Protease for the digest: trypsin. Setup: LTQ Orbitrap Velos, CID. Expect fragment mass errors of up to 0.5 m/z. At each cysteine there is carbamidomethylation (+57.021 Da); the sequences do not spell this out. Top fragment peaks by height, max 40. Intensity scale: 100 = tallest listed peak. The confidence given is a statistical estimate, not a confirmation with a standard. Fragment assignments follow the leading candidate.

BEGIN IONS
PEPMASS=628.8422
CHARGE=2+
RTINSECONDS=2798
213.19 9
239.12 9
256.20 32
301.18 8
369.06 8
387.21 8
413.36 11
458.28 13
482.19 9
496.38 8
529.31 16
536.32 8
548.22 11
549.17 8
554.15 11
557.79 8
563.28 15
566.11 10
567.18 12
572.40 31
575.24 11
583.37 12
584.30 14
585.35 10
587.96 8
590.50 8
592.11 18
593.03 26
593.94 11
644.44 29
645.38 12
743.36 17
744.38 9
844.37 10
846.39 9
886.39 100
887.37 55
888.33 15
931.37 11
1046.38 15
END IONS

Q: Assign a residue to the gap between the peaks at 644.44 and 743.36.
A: A difference of 98.92 is observed; it matches valine (V), residue mass 99.07.

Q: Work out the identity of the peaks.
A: 387.21 is y3, 458.28 is y4, 529.31 is y5, 644.44 is y6, 743.36 is y7, 844.37 is y8, 931.37 is y9, 1046.38 is y10, 572.40 is y11^2+, 413.36 is b4, 256.20 is y2-H2O, 496.38 is b5-H2O, 645.38 is y6 13C, 744.38 is y7 13C

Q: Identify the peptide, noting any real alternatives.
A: LPDSTVDAALVR
Estimated probability: 0.99